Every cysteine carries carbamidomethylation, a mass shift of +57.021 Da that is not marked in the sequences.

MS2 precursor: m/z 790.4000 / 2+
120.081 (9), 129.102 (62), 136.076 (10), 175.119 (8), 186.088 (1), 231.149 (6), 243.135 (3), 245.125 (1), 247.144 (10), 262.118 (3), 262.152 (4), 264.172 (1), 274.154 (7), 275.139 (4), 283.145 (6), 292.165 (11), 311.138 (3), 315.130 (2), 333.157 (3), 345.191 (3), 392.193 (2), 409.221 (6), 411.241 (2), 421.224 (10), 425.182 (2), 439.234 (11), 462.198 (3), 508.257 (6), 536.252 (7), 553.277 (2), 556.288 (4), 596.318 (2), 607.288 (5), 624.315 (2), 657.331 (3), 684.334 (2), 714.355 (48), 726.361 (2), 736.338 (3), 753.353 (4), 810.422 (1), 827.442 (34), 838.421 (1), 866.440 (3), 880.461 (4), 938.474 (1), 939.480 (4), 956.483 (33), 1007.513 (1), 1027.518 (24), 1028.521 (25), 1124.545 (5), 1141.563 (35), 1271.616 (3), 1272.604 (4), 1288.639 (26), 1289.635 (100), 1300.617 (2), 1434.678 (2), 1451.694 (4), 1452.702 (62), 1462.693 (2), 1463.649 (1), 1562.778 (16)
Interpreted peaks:
y1	175.119
y2	262.152
y3	409.221
y4	556.288
y5	657.331
y6	714.355
y7	827.442
y8	956.483
y9	1027.518
y10	1141.563
y11	1288.639
y12	1451.694
b2	292.165
b3	439.234
b4	553.277
b5	624.315
b6	753.353
b7	866.440
y2-17	245.125
y3-17	392.193
y7-17	810.422
y8-18	938.474
y10-17	1124.545
y11-17	1271.616
y12-17	1434.678
b2-18	274.154
b2-17	275.139
b3-18	421.224
b4-17	536.252
b5-17	607.288
a2	264.172
a3	411.241
a5	596.318
int(NA)	186.088
int(EI)	243.135
int(FN)	262.118
int(YF-28)	283.145
int(YF)	311.138
int(NAE)	315.130
int(FNA)	333.157
int(YFN)	425.182
int(FNAE)	462.198
immonium F	120.081
immonium Y	136.076
y9 13C	1028.521
Best hit: KYFNAEIGTFFSR
Match confidence: near certain, 99%
Elemental formula: C75H106N18O20; Calculated monoisotopic mass: 1578.7831 Da; Error: +1.5 ppm; Source protein: Alanine--tRNA ligase (ALA1, A0A8S8ZG11); Protein positions: 481-493; Taxon: Sordaria macrospora; Observed mass: 1578.785 Da

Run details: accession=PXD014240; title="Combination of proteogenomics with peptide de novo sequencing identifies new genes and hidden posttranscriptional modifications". Sampled organism(s): Sordaria macrospora. Recorded for this sample: strain: R19027 (wild type); genotype: wild type; genome: PRJNA391581; material: mycelium; time: 7 days; medium: BMM liquid medium; method: trypsin digestion, pH 8. Digestion was done with trypsin.